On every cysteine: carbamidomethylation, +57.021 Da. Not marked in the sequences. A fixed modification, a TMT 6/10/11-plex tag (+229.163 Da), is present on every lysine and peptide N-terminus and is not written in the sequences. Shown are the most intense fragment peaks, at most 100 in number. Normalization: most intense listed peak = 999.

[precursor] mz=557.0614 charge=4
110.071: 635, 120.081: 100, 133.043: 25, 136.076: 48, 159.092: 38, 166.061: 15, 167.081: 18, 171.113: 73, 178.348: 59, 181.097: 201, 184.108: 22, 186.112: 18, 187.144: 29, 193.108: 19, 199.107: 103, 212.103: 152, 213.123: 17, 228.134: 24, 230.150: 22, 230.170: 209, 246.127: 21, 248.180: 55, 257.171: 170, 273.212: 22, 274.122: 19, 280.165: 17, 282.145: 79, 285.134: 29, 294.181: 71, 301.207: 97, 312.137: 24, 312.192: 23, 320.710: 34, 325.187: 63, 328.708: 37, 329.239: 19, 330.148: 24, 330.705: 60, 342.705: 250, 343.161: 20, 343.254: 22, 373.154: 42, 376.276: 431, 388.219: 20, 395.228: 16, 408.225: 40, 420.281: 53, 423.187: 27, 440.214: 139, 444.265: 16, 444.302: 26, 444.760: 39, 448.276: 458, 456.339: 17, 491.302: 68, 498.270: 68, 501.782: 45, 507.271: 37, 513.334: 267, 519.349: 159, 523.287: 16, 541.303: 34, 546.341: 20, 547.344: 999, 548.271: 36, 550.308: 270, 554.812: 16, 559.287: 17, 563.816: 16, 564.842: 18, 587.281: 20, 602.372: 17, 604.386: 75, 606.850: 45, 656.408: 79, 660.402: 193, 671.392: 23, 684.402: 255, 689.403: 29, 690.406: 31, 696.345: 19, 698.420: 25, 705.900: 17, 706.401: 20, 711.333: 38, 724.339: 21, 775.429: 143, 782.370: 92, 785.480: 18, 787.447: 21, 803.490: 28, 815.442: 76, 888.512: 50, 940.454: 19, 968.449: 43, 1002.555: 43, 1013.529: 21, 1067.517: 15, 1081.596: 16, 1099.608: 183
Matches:
1. AFVHMPTLPNLDFHK	near certain
PTMs: only the fixed ones
Elemental formula: C99[13C]8H163N23[15N]2O24S
Theoretical neutral mass: 2224.2233 Da
Precursor mass error: -3.0 ppm
Matched intensity: 83%
Bond coverage: 13 of 14
Order not fixed by the main ion series: P6-T7
Fragment matches:
* 110.07 = imm H
* 120.08 = imm F
* 171.11 = internal PT-CO
* 181.10 = internal PT-H2O
* 184.11 = internal PN-CO
* 199.11 = internal PT
* 212.10 = internal PN
* 228.13 = internal NL
* 230.17 = cleaved tag
* 257.17 = y_2++
* 273.21 = a_1+
* 285.13 = internal FH
* 294.18 = internal PTL-H2O
* 301.21 = b_1+
* 312.14 = internal MPT-H2O
* 312.19 = internal PTL
* 325.19 = internal LPN
* 330.15 = internal MPT
* 330.71 = y_3++
* 342.71 = b_4++
* 343.16 = internal NLD
* 376.28 = y_1+
* 388.22 = y_4++
* 408.23 = b_5++
* 420.28 = a_2+
* 440.21 = internal PNLD
* 444.76 = y_5++
* 448.28 = b_2+
* 498.27 = b_7-H2O++
* 501.78 = y_6++
* 507.27 = b_7++
* 513.33 = y_2+
* 519.35 = a_3+
* 523.29 = internal PTLPN
* 541.30 = y_7-H2O++
* 547.34 = b_3+
* 550.31 = y_7++
* 554.81 = b_8-H2O++
* 563.82 = b_8++
* 587.28 = internal PNLDF
* 606.85 = y_8++
* 656.41 = a_4+
* 660.40 = y_3+
* 684.40 = b_4+
* 705.90 = y_10++
* 706.40 = y_10++ isotope
* 724.34 = internal PNLDFH
* 775.43 = y_4+
* 787.45 = a_5+
* 815.44 = b_5+
* 888.51 = y_5+
* 1002.56 = y_6+
* 1081.60 = y_7-H2O+
* 1099.61 = y_7+

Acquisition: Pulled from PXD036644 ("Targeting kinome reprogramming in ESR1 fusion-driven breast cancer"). The study's record names Homo sapiens and Mus musculus. The protein sample was treated with trypsin for digestion. Instrument: LTQ Orbitrap, HCD.